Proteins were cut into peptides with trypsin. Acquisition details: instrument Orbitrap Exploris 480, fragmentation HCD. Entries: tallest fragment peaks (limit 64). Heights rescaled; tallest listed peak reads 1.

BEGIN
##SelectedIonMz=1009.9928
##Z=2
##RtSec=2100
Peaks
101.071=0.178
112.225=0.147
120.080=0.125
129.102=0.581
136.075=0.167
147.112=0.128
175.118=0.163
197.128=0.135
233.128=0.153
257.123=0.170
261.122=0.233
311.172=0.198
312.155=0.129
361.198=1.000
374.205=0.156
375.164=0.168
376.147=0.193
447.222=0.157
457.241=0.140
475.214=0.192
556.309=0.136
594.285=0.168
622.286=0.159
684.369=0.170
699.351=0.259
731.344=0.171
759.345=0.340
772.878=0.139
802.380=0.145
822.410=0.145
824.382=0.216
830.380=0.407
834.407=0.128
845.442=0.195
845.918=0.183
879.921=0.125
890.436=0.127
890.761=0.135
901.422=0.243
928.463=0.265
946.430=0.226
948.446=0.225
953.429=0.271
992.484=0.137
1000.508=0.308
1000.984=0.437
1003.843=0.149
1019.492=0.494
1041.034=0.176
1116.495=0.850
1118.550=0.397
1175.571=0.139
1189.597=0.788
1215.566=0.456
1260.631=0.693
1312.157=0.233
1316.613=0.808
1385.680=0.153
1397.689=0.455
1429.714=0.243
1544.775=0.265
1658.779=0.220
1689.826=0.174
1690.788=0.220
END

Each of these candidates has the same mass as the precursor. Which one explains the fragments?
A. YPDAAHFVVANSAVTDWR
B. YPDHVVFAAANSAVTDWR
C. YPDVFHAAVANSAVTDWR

The answer is C. How many b and y ions match? 14 for A, 12 for B and 24 for C.

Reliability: high
Interpreted peaks:
* 120.080 = imm. F
* 136.075 = imm. Y
* 175.118 = y1+
* 233.128 = a2+
* 261.122 = b2+
* 312.155 = internal PDV
* 361.198 = y2+
* 376.147 = b3+
* 447.222 = a4+
* 475.214 = b4+
* 622.286 = b5+
* 699.351 = y13++
* 759.345 = b6+
* 772.878 = y14++
* 822.410 = y15++
* 830.380 = b7+
* 834.407 = y7+
* 879.921 = y16++
* 901.422 = b8+
* 928.463 = y17++
* 948.446 = y8+
* 1000.508 = b9+
* 1000.984 = precursor-H2O++
* 1019.492 = y9+
* 1118.550 = y10+
* 1189.597 = y11+
* 1260.631 = y12+
* 1397.689 = y13+
* 1544.775 = y14+
* 1658.779 = b16+